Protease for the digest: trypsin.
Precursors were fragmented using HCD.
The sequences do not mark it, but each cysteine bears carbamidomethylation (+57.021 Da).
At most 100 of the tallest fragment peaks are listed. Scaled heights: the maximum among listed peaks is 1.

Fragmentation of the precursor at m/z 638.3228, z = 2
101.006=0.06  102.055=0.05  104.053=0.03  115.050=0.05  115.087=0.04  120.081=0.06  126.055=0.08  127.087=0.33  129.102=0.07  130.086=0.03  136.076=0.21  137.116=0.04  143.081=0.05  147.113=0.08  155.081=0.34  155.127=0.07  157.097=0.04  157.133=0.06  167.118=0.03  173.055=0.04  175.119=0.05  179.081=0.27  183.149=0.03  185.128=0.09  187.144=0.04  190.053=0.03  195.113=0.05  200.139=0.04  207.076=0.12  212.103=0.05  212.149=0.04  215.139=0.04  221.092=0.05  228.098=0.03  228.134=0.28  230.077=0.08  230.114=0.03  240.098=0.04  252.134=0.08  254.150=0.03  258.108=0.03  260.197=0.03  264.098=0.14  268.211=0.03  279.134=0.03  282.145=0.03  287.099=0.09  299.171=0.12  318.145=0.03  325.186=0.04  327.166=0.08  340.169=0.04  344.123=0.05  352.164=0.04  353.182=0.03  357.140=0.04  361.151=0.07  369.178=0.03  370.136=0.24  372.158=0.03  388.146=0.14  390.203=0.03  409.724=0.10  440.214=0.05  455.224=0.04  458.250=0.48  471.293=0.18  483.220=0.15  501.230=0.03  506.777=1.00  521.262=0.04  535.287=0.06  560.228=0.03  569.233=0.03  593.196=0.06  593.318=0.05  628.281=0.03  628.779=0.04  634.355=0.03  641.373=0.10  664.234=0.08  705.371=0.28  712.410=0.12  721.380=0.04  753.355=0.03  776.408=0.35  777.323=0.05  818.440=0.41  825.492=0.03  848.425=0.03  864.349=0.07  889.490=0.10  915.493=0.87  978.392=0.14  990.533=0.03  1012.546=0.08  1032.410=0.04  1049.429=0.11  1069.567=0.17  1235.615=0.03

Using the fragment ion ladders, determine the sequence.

The precursor sits at m/z 638.3228 with charge 2+, so the neutral mass is 1274.631 Da.

For the y series, read from the C-terminus and start from water plus a proton (19.018):
y1 147.113: +128.095 = K
y2 260.197: +113.084 = L/I
y4 471.293: +211.096 = a gap, perhaps N + P
y5 634.355: +163.062 = Y
y7 818.440: +184.085 = a gap, perhaps P + S
y8 915.493: +97.053 = P
y9 1012.546: +97.053 = P
y10 1069.567: +57.021 = G
From the last y ion up to MH+: 206.07 = Y with the terminal +43.01

We read the b series from the N-terminus, starting from a proton (1.007):
b1 207.076: +206.069 = Y with the terminal +43.01
b2 264.098: +57.022 = G
b3 361.151: +97.053 = P

What the steps support is [Carbamyl]-YGPP[gap 184.085]Y[gap 211.096]LK; they leave the rest open. L stands for leucine or isoleucine, which have the same mass.

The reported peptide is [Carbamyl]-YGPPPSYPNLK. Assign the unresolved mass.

PS accounts for the 184.085 gap (calc. 184.085).
PN accounts for the 211.096 gap (calc. 211.096).
Calculated mass 1274.630 Da; observed 1274.631 Da.

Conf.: very high
Ions assigned: 147.113: y1; 260.197: y2; 471.293: y4; 634.355: y5; 818.440: y7; 409.724: y7²⁺; 915.493: y8; 458.250: y8²⁺; 1012.546: y9; 506.777: y9²⁺; 1069.567: y10; 535.287: y10²⁺; 207.076: b1; 264.098: b2; 361.151: b3; 129.102: y1-H2O; 130.086: y1-NH3; 179.081: a1; 127.087: internal-GP-CO; 155.081: internal-GP; 167.118: internal-PP-CO; 195.113: internal-PP; 200.139: internal-NL-CO; 212.103: internal-PN; 228.134: internal-NL; 252.134: internal-GPP; 282.145: internal-PPS; 325.186: internal-PNL; 136.076: immonium Y